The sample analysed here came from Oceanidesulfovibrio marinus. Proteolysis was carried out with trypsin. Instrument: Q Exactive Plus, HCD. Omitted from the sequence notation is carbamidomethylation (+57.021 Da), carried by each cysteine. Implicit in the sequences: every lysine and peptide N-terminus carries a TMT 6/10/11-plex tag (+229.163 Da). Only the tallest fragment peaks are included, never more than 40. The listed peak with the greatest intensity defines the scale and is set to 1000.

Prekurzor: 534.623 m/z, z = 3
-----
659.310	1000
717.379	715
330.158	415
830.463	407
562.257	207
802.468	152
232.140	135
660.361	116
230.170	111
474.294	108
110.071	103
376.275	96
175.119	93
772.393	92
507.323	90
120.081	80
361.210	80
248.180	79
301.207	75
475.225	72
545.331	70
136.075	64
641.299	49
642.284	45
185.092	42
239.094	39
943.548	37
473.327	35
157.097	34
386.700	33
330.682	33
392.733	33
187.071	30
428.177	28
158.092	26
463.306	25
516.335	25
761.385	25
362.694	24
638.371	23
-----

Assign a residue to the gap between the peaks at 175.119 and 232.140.
A gap of 57.021 fits glycine (G), residue mass 57.021.

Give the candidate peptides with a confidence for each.
MIADGILPSNEGR 0.99

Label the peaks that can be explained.
175.12 is y1, 232.14 is y2, 475.23 is y4, 562.26 is y5, 659.31 is y6, 330.16 is y6 2+, 772.39 is y7, 386.70 is y7 2+, 361.21 is b1, 474.29 is b2, 545.33 is b3, 660.36 is b4, 717.38 is b5, 830.46 is b6, 943.55 is b7, 158.09 is y1-NH3, 641.30 is y6-H2O, 642.28 is y6-NH3, 802.47 is a6, 157.10 is int(PS-CO), 185.09 is int(PS), 187.07 is int(AD), 428.18 is int(PSNE), 230.17 is whole tag

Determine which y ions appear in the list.
y1, y2, y4, y5, y6 and y7.

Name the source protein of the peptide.
Alanine--tRNA ligase (alaS, A0ABX6NMT4), residues 291 to 303.